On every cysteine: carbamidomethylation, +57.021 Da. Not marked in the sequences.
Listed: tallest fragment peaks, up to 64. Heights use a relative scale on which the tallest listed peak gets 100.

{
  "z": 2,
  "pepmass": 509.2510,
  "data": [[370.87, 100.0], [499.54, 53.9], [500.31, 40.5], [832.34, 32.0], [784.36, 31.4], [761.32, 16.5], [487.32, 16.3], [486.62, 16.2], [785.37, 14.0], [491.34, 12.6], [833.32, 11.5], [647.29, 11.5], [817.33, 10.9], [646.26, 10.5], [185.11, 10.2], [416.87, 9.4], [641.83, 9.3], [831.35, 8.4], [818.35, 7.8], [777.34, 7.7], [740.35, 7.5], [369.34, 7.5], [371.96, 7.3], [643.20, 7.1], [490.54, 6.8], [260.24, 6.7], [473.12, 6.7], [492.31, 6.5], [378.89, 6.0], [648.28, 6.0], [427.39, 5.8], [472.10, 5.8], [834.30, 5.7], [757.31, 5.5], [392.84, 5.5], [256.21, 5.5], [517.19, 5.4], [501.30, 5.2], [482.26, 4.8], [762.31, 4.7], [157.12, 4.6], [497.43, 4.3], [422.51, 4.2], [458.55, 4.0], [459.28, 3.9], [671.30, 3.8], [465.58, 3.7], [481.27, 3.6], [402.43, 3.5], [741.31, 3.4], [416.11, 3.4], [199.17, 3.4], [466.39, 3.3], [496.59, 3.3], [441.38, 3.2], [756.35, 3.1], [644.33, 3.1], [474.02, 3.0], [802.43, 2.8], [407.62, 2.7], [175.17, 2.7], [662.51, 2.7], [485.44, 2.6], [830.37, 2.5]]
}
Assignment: SPSVNSANNK, probability 0.60
Precursor neutral mass: 1016.487 Da
Matched peaks:
b(2)	185.11
b(7)	643.20
b(7) isotope	644.33
y(6)	647.29
y(6) isotope	648.28
b(8)-NH3	740.35
b(8)-NH3 isotope	741.31
b(8)	757.31
y(8)	833.32
y(8) isotope	834.30

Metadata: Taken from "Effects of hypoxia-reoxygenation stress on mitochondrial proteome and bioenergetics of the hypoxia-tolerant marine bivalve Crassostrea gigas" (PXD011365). Sample from Magallana gigas. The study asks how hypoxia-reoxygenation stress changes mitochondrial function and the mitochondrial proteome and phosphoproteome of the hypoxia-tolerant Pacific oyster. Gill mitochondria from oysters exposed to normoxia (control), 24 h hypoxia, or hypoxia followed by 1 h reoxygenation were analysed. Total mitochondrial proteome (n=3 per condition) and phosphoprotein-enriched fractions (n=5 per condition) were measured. Sample conditions: material: gill mitochondria; extract: phosphoprotein-enriched mitochondrial proteins. Protease for the digest: trypsin. Low-resolution MS/MS; allow 0.5 m/z on fragment masses.